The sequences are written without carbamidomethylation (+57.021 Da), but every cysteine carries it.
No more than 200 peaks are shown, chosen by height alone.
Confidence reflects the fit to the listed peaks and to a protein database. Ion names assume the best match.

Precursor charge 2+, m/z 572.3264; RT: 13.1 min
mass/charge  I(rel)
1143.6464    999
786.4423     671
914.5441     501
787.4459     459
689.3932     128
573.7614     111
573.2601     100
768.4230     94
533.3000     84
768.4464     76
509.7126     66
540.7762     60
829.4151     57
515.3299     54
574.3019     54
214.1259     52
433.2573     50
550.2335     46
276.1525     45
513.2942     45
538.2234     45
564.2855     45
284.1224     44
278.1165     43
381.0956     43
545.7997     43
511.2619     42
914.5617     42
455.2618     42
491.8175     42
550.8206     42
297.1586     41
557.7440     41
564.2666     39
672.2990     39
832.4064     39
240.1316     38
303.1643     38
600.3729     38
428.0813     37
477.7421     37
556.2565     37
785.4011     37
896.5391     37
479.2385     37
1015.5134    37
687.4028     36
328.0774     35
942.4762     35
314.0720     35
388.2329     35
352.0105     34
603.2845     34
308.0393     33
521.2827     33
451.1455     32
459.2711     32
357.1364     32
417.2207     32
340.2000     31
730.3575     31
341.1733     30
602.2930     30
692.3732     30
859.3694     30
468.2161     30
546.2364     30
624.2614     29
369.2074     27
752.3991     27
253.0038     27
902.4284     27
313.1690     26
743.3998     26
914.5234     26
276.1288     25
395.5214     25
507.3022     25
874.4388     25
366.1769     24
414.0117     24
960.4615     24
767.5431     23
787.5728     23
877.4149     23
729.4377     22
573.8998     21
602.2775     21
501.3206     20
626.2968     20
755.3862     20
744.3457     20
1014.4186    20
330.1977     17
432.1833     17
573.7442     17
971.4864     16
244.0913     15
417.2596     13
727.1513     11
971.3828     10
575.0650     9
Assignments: y5 at 533.3000, y7 at 689.3932, y8 at 786.4423, y9 at 914.5441, b4 at 455.2618, y8-H2O at 768.4464, y9-H2O at 896.5391, y10-NH3++ at 513.2942, b3-H2O at 340.2000, b8-NH3 at 752.3991, prec at 1143.6464, y8 isotope at 787.4459
Putative peptide: TQKPGVTGTVR
Estimated confidence: probable
Chemical formula: C48H86N16O16
Intensity explained: 50%
Protein match: TonB-dependent receptor (CCNA_00858, A0A0H3C6P3)
Location: 169-179
Species: Caulobacter vibrioides
Neutral mass: 1142.638 Da

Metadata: Source species: Caulobacter vibrioides NA1000. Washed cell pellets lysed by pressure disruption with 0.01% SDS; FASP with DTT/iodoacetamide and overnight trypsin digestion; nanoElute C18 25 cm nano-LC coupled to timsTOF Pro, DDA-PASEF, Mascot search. The proteins were cleaved with trypsin. Mass spectrometer: timsTOF Pro.